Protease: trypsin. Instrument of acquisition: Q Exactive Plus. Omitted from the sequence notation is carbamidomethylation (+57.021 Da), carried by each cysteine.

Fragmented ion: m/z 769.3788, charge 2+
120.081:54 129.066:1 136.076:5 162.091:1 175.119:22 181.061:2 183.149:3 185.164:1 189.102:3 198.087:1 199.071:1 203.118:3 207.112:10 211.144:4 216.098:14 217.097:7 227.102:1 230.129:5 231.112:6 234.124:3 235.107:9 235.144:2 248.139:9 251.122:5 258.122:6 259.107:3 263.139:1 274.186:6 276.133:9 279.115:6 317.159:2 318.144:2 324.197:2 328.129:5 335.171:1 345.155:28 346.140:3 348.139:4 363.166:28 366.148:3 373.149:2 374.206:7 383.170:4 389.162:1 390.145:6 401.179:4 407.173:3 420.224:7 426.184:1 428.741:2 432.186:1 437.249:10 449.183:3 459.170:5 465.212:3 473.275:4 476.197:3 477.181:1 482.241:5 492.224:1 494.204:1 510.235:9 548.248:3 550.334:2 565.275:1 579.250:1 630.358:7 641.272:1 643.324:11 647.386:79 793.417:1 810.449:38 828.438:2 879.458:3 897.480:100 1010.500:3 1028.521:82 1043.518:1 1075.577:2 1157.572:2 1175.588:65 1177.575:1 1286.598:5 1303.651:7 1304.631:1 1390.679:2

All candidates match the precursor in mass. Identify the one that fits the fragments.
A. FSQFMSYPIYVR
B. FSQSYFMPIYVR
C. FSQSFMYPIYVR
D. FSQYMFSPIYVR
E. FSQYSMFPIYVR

A

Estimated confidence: 0.99
Assignments: 120.081 is F immonium | 136.076 is Y immonium | 175.119 is y1 | 183.149 is internal PI-CO | 198.087 is internal SQ-H2O | 207.112 is a2 | 211.144 is internal PI | 216.098 is internal SQ | 217.097 is b2-H2O | 235.107 is b2 | 235.144 is internal YV-CO | 248.139 is internal QF-CO | 251.122 is internal FM-CO | 263.139 is internal YV | 274.186 is y2 | 276.133 is internal QF | 279.115 is internal FM | 335.171 is a3 | 345.155 is b3-H2O | 346.140 is b3-NH3 | 348.139 is internal FMS-H2O | 363.166 is b3 | 366.148 is internal FMS | 374.206 is internal YPI | 407.173 is internal QFM | 420.224 is y3-NH3 | 437.249 is y3 | 473.275 is internal PIYV | 482.241 is a4 | 492.224 is b4-H2O | 494.204 is internal SQFM | 510.235 is b4 | 550.334 is y4 | 630.358 is y5-NH3 | 641.272 is b5 | 643.324 is y10-H2O²⁺ | 647.386 is y5 | 793.417 is y6-NH3 | 810.449 is y6 | 897.480 is y7 | 1028.521 is y8 | 1157.572 is y9-H2O | 1175.588 is y9 | 1303.651 is y10 | 1390.679 is y11